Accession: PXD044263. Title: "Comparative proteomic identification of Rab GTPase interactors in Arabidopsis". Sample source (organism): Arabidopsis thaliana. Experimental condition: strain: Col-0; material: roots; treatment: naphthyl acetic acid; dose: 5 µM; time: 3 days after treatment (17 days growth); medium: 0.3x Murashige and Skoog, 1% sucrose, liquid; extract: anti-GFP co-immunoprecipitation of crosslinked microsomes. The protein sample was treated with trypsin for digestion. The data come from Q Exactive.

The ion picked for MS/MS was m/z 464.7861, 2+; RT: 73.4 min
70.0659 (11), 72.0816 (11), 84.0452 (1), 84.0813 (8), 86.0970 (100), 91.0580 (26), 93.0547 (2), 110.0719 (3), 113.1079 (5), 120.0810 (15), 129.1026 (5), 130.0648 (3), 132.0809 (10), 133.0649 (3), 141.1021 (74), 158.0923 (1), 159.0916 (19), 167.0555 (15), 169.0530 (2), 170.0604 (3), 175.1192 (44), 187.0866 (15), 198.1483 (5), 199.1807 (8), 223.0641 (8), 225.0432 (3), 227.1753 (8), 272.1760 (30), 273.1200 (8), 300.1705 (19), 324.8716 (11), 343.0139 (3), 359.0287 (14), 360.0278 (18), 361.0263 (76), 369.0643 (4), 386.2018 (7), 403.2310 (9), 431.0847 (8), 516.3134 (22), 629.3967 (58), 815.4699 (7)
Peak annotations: [(175.1192, "y(1) +R"), (403.2310, "y(3) +LD"), (516.3134, "y(4) +I"), (629.3967, "y(5) +L"), (815.4699, "y(6) +W"), (300.1705, "b(2) +LW"), (158.0923, "y(1)-NH3"), (273.1200, "y(2)-NH3"), (386.2018, "y(3)-NH3"), (272.1760, "a(2)"), (199.1807, "internal LI-CO"), (227.1753, "internal LI"), (86.0970, "imm. L/I"), (159.0916, "imm. W")]
Possible peptides:
1) LWLILDR, confident, 99%
PTMs: none
Error: +3.7 ppm
Explained intensity: 48%
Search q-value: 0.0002